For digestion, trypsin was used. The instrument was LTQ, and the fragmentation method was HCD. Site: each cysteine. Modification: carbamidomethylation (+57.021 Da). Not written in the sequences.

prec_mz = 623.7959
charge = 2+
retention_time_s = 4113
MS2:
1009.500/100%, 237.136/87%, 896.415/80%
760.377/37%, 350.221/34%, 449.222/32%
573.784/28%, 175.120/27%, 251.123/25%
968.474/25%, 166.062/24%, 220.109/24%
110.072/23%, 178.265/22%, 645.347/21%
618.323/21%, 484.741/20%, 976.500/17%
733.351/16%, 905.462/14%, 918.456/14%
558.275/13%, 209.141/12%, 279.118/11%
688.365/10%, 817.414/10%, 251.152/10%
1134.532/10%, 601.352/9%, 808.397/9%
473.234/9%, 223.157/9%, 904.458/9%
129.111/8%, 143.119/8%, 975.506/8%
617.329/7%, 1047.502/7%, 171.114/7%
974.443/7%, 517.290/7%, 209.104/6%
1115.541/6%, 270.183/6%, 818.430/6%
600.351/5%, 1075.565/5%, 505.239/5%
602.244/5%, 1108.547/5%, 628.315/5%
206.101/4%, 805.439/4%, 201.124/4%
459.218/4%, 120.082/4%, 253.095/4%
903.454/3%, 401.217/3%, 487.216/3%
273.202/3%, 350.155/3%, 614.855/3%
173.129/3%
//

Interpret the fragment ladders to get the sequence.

The precursor ion at m/z 623.7959 carries charge 2+, so its neutral mass is 1245.577 Da.

Here is the y series, read from the C-terminus and starting from water plus a proton (19.018):
y1 175.120: +156.102 = R
y(n) 517.290: +342.170 = possibly R + W
y(n) 645.347: +128.057 = Q
y(n) 760.377: +115.030 = D
y(n) 968.474: +208.097 = possibly A + H
y(n) 1115.541: +147.067 = F
From the final y ion to the full peptide (MH+): 131.04 = M

From a start of one proton (1.007), the b ions read from the N-terminal end:
b2 279.118: +278.111 = possibly F + M
b3 350.155: +71.037 = A
b4 487.216: +137.061 = H
b5 602.244: +115.028 = D

Combined: MFAHDQ{342.170}R. These steps give only the mass of each gap.

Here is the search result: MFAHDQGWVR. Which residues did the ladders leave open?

GWV accounts for the 342.170 gap (calc. 342.169).
The whole peptide comes to 1245.571 Da, against 1245.577 measured.

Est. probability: 0.99
Annotated peaks: {"y6": 760.377, "y7^2+": 449.222, "y1": 175.120, "a2": 251.123, "y8": 968.474, "imm(H)": 110.072, "y5": 645.347, "y8^2+": 484.741, "y9^2+": 558.275, "b2": 279.118, "y4": 517.290, "y9": 1115.541, "b5": 602.244, "a4": 459.218, "imm(F)": 120.082, "b4": 487.216, "b3": 350.155}